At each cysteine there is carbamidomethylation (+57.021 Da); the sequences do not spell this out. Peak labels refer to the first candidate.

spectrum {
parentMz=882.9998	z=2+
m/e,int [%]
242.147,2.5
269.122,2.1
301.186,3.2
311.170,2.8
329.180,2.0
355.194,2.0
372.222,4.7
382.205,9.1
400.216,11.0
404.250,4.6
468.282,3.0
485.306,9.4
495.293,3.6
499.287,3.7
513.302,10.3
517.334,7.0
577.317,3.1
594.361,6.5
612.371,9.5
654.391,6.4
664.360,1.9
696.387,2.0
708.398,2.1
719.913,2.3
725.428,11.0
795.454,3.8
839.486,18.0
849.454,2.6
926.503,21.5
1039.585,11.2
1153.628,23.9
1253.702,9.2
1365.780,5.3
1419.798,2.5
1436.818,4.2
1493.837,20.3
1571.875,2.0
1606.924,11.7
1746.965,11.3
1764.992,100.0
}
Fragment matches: 1764.992 = p+; 1153.628 = y11+; 926.503 = y9+; 1493.837 = y15+; 1606.924 = y16+; 1039.585 = y10+; 725.428 = y7+; 400.216 = b5+; 513.302 = b6+; 612.371 = b7+; 485.306 = a6+; 382.205 = b5-H2O+; 517.334 = y5+; 594.361 = b7-H2O+; 654.391 = y6+; 1365.780 = y13+; 372.222 = a5+; 404.250 = y4+; 1436.818 = y14+; 795.454 = y16-NH3++; 495.293 = b6-H2O+; 301.186 = a4+; 577.317 = y11++; 311.170 = b4-H2O+; 242.147 = int ALG; 1419.798 = y14-NH3+; 708.398 = b8-H2O+; 329.180 = b4+
Proposed peptides:
1. SALGALVNLSNAHLGSIK (high)
Elemental formula: C77H133N23O24; Monoisotopic mass: 1763.9894 Da; Precursor error: -2.5 ppm; Cleavages seen: 12 of 17; Protein: Proline-, glutamic acid- and leucine-rich protein 1 (Pelp1, Q9DBD5); Taxon: Mus musculus; Peptide ends: one end was not made by the enzyme; Order not fixed by the main ion series: S1-A2, S10-N11, G15-K18

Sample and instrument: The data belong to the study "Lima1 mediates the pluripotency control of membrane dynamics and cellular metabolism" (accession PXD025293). Taxonomy: Mus musculus. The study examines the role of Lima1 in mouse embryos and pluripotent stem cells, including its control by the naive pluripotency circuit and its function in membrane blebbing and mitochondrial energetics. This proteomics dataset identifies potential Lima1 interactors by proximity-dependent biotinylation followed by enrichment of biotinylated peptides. Sample details: treatment: proximity-dependent biotinylation of Lima1 interactors; extract: anti-biotin antibody enrichment of biotinylated peptides. The proteins were cleaved with trypsin. Measurements were performed with timsTOF Pro as the instrument. Note that fragments of known charge are reported as if singly charged.